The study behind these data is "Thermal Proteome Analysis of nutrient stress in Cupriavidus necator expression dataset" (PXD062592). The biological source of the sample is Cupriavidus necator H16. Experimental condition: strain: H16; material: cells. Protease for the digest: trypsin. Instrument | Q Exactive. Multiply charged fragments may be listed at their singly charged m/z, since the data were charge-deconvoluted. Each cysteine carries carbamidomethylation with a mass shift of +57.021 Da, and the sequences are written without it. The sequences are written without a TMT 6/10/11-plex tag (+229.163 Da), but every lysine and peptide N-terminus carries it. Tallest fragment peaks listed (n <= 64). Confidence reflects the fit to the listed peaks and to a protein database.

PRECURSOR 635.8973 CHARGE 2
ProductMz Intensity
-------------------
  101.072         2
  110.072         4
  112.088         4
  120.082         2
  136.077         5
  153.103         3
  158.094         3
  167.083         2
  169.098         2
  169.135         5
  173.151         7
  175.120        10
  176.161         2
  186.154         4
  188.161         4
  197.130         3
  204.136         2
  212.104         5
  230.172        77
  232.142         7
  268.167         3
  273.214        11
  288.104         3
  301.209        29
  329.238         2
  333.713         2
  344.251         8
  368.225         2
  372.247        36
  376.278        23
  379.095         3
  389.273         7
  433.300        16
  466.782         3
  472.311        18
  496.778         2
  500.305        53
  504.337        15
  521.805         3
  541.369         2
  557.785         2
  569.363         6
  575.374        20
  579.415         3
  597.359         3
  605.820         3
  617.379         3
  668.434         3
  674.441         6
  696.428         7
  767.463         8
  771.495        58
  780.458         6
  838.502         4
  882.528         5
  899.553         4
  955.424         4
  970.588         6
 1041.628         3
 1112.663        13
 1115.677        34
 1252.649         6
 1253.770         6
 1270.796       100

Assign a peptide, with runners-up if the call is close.
AAQPVAAGK [0.99]

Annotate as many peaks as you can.
* 101.072 = Imm-Q
* 169.135 = int. PV-CO
* 197.130 = int. PV
* 230.172 = tag ion
* 268.167 = int. PVA
* 273.214 = a1
* 301.209 = b1
* 344.251 = a2
* 372.247 = b2
* 376.278 = y1
* 433.300 = y2
* 472.311 = a3
* 500.305 = b3
* 504.337 = y3
* 569.363 = a4
* 575.374 = y4
* 597.359 = b4
* 668.434 = a5
* 674.441 = y5
* 696.428 = b5
* 767.463 = b6
* 771.495 = y6
* 838.502 = b7
* 882.528 = y7-NH3
* 899.553 = y7
* 970.588 = y8
* 1270.796 = precursor